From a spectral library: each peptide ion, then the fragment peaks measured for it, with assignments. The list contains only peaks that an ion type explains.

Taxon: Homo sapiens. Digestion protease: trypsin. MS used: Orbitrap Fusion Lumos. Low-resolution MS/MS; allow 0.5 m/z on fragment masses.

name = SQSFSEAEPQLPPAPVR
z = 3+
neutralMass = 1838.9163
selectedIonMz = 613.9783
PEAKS
636.3/100 y6
539.2/45 y5
637.3/41 y6 isotope
226.1/34 b4++
318.7/33 y6++
175.0/22 y1
198.9/20 b2-NH3
354.1/16 y3-NH3
371.0/14 y3
216.0/13 b2
270.2/13 y5++
442.2/12 y4
157.0/12 y1-H2O
749.3/12 y7
433.1/9 b4-NH3
719.2/9 b7-H2O
198.0/9 b2-H2O
How sure: confident

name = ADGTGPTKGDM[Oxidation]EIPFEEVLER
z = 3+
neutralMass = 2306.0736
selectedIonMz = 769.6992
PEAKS
1018.3/100 y8
1019.3/49 y8 isotope
159.0/19 a2
921.3/18 y7
186.9/16 b2
175.0/16 y1
1176.2/15 b12
774.2/13 y6
645.0/12 y5 or b13++
499.1/10 b6
244.0/10 b3
516.1/9 y4
399.0/8 y3-H2O
993.2/8 b19-H2O++
450.5/8 b10++
How sure: confident